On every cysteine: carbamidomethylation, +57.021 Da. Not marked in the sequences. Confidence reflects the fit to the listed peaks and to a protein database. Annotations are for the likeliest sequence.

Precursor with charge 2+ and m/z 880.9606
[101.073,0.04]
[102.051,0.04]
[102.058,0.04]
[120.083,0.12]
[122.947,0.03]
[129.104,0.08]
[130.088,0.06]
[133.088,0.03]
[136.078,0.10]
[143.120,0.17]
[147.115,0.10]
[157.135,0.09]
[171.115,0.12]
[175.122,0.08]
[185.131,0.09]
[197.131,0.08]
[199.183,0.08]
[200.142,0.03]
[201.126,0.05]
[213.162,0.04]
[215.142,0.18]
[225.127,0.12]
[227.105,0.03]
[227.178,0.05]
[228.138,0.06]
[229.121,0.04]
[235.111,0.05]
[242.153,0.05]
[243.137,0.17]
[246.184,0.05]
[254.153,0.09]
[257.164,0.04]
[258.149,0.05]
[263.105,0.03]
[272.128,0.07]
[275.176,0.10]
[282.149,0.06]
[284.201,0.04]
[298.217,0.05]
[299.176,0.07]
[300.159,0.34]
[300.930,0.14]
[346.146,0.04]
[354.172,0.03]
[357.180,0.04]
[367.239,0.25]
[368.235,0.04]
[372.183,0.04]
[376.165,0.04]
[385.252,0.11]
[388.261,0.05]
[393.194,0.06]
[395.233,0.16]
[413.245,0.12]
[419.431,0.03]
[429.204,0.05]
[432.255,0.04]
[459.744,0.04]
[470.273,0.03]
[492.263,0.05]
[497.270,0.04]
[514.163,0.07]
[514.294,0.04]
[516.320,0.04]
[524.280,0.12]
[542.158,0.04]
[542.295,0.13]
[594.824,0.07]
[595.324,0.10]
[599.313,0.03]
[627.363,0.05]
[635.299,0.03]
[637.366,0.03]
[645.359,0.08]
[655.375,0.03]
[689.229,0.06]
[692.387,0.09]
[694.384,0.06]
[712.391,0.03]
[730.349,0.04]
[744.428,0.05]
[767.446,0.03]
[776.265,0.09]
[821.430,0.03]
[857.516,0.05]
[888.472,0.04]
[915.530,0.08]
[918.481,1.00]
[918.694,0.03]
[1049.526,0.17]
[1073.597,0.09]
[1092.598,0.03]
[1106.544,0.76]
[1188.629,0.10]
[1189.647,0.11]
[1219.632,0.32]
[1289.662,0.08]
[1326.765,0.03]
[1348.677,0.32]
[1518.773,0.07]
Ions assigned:
mz,ion
175.12,y1
393.19,y2
492.26,y3
692.39,y5
821.43,y6
918.48,y7
459.74,y7++
1049.53,y8
1106.54,y9
1219.63,y10
1348.68,y11
1518.77,y13
243.14,b2
300.16,b3
413.25,b4
542.30,b5
655.38,b6
712.39,b7
376.17,y2-NH3
225.13,b2-H2O
282.15,b3-H2O
395.23,b4-H2O
524.28,b5-H2O
637.37,b6-H2O
694.38,b7-H2O
102.06,a1
215.14,a2
385.25,a4
514.29,a5
143.12,internal-LG-CO
171.12,internal-LG
201.13,internal-SL
213.16,internal-LV
227.11,internal-PE
284.20,internal-LGI
Proposed sequence: ELGIELGMPESLVW[Dioxidation]R
Est. probability: 0.90
Modified residues: dioxidation on W14
Molecular formula: C78H125N19O25S
Theoretical neutral mass: 1759.8815 Da
Mass error: +14.3 ppm
Share of listed intensity explained: 57%
Bond coverage: 12 of 14
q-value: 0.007
Protein match: GMP synthase [glutamine-hydrolyzing] (guaA, A0A5F0MV55)
Location: 373-387
Taxon: Carnobacterium divergens
Order not shown by the fragments: E1-L2, S11-L12

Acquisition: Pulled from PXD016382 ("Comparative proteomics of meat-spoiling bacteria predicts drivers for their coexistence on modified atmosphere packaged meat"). Sample details: material: bacterial cells; medium: meat simulation medium; time: exponential growth phase. The protease here was trypsin. Mass spectrometer: Q Exactive HF-X. Fragmentation method: HCD.